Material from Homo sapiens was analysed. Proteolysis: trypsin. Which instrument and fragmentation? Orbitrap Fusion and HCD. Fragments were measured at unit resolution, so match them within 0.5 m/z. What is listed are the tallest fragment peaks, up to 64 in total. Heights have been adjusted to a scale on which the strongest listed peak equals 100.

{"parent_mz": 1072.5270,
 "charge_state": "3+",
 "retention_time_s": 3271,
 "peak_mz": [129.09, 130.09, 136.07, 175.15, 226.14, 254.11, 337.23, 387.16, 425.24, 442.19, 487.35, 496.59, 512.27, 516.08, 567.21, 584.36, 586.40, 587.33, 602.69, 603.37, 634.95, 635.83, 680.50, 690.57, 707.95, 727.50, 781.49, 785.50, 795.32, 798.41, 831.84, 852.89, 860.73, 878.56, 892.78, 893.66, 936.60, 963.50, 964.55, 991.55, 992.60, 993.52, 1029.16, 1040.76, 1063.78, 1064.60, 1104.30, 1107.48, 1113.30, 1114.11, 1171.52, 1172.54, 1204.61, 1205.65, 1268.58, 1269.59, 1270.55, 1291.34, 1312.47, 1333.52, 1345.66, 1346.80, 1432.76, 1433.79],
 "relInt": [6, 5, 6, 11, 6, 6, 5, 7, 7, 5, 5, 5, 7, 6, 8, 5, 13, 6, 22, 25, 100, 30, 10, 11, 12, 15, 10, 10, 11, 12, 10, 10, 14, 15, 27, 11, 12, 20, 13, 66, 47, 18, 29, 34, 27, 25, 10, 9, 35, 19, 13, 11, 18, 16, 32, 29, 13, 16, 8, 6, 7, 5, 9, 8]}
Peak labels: y1 = 175.15, y3 = 425.24, b9^2 = 496.59, y4 = 512.27, b5 = 567.21, y10^2 = 586.40, y11^2 = 634.95, b6 = 680.50, y6 = 727.50, y7-17 = 781.49, y7 = 798.41, b17^2 = 852.89, b8 = 878.56, y16^2 = 892.78, a9 = 963.50, b9 = 991.55, b9 isotope = 992.60, y21^2 = 1113.30, y10 = 1171.52, y10 isotope = 1172.54, y11 = 1268.58, y11 isotope = 1269.59, b13 = 1345.66, b13 isotope = 1346.80, b14 = 1432.76, b14 isotope = 1433.79
Shortlist:
1. TPPRDLPTIPGVTSPSSDEPPM(ox)EASQSHLR - almost certain, 99%
Mods: oxidation on M22; Molecular formula: C136H219N39O49S; Mass error: +0.8 ppm; Cleavages seen: 14 of 29; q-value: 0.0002; Organism: Homo sapiens; Order not fixed by the main ion series: T1-D5, P7-T8, P10-T13, P15-S17, D18-E19, P21-E23, S25-Q26, H28-L29